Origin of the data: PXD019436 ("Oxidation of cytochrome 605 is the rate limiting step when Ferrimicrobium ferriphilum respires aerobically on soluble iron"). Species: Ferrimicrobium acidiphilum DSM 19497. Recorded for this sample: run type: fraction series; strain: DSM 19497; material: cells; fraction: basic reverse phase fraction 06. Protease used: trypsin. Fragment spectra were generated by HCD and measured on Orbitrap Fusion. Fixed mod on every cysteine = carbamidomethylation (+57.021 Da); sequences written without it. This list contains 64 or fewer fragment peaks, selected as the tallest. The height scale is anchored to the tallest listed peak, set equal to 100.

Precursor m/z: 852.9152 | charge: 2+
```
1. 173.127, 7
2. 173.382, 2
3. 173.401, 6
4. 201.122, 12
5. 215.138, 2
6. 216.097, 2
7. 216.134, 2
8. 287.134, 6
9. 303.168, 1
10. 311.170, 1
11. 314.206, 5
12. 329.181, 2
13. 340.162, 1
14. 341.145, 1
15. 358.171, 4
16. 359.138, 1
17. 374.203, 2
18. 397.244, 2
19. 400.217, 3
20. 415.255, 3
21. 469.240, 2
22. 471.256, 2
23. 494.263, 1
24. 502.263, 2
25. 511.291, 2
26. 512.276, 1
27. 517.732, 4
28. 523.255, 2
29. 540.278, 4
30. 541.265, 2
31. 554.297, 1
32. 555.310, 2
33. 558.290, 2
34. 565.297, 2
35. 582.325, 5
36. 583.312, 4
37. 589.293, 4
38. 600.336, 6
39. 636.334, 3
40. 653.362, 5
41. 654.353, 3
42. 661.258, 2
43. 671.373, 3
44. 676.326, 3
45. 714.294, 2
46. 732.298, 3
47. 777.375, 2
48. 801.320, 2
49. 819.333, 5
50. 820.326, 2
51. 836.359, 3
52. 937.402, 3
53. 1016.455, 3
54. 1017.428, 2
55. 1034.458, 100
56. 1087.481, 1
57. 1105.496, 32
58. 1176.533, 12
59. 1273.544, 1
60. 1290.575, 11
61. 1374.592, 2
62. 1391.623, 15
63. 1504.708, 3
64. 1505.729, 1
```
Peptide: VTSQGENYWAHTRR - tentative
Assigned peaks: 201.122 [b2], 173.127 [a2], 1504.708 [y12], 1374.592 [b12], 1273.544 [b11]